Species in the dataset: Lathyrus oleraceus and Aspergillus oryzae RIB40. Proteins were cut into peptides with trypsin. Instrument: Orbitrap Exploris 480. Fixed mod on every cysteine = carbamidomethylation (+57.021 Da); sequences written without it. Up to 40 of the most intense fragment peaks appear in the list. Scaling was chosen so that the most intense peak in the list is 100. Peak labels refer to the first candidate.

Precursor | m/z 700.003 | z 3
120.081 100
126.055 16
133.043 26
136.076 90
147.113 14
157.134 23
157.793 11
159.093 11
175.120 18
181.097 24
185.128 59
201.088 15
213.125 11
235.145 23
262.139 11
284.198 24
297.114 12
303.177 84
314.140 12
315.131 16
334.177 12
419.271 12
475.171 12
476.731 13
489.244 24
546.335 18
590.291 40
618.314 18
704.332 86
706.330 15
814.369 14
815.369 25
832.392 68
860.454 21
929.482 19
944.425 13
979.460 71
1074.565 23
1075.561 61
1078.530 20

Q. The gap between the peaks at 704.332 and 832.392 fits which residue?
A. Observed 128.060, residue mass 128.059, matched to glutamine (Q).

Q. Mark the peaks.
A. 120.08 imm. F, 136.08 imm. Y, 704.33 y6, 303.18 y2, 979.46 y8, 832.39 y7, 185.13 b2, 590.29 y5, 133.04 imm. C(cam), 815.37 y7-NH3, 284.20 b3, 489.24 y4, 157.13 a2, 860.45 b8, 1078.53 y9, 546.34 b5, 175.12 y1, 315.13 int(NAE), 201.09 int(AE), 334.18 int(AVY)

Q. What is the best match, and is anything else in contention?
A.
- IAVYVNAECVFQNTADQR (0.99)

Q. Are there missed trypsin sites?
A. None were missed.